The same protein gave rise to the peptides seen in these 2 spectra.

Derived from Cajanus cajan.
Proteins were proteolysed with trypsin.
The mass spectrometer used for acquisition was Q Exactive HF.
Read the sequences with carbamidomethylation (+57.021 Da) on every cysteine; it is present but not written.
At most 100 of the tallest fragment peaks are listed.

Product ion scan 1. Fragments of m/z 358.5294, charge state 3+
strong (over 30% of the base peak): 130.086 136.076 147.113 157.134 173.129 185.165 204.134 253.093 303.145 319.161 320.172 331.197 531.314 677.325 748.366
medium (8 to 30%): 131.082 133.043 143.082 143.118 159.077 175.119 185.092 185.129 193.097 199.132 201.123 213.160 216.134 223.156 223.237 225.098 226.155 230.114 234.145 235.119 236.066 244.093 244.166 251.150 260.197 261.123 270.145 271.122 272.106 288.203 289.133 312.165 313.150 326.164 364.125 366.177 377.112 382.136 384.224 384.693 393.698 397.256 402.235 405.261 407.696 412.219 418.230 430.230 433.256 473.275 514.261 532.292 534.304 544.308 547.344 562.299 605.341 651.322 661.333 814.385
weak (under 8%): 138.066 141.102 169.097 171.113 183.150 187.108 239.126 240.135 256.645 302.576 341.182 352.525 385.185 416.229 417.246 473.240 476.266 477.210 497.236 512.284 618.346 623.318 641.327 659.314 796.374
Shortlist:
  YRIEDHLK - secure, 99%
Peak assignments:
130.09  y1-NH3
136.08  imm(Y)
147.11  y1
199.13  y3++
256.65  y4++
260.20  y2
303.15  b2-NH3
312.17  y5-H2O++
320.17  b2
352.53  precursor-H2O+++
364.13  internal EDH-H2O
366.18  internal DHL
382.14  internal EDH
397.26  y3
405.26  a3
407.70  b6++
416.23  b3-NH3
433.26  b3
512.28  y4
514.26  internal RIED
534.30  a4
562.30  b4
623.32  y5-H2O
641.33  y5
659.31  b5-H2O
677.33  b5
796.37  b6-H2O
814.39  b6

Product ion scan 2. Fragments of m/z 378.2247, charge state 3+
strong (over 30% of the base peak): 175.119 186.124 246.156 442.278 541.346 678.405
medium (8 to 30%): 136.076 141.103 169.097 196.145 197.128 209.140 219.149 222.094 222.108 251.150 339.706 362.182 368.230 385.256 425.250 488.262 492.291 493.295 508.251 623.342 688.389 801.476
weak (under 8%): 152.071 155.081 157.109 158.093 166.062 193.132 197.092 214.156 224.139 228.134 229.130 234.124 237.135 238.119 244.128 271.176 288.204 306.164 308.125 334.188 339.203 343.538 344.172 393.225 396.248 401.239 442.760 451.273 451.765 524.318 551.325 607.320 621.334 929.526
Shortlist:
  NVQIHVGPLR - secure, 99%
Peak assignments:
155.08  internal GP
157.11  y1-H2O
158.09  y1-NH3
175.12  y1
186.12  a2
193.13  y3++
197.09  b2-NH3
209.14  internal HV-CO
228.13  internal VQ
237.14  internal HV
251.15  internal IH
271.18  y5++
288.20  y2
339.71  y6++
368.23  y3-NH3
385.26  y3
396.25  y7++
425.25  y4-NH3
442.28  y4
451.77  y8-NH3++
524.32  y5-NH3
541.35  y5
678.41  y6

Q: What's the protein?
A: Nodal modulator 1 (KK1_030785, A0A151RYF3).

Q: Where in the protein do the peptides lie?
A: NVQIHVGPLR (1116-1125), YRIEDHLK (1126-1133).

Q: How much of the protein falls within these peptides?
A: The coverage comes to 18 of 1193 residues, or 2%.